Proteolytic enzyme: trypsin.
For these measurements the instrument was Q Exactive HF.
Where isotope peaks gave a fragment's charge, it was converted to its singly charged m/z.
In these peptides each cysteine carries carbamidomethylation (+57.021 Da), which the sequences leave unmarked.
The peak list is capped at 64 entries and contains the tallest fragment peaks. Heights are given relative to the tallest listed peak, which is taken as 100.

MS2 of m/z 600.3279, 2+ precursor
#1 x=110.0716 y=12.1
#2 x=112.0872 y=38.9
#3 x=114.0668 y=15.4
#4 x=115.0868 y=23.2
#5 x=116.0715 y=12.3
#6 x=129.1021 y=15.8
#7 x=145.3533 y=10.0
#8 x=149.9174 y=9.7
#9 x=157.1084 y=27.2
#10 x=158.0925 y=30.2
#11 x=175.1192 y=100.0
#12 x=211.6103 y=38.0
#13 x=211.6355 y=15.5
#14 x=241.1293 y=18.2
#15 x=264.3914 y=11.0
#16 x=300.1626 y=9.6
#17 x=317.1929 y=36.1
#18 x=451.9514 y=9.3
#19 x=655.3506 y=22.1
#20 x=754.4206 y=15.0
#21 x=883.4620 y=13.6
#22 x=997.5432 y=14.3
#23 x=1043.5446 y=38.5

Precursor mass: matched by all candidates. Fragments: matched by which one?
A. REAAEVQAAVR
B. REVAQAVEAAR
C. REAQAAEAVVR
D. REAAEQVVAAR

B, i.e. REVAQAVEAAR. Matching the b and y ions to the spectrum gives 2 for A, 6 for B, 2 for C and 4 for D.

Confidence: 0.99
Ion assignments: 175.1192 y1, 112.0872 imm(R-NH3), 1043.5446 y10, 317.1929 y3, 158.0925 y1-NH3, 157.1084 y1-H2O, 655.3506 b6, 754.4206 b7, 883.4620 b8, 300.1626 y3-NH3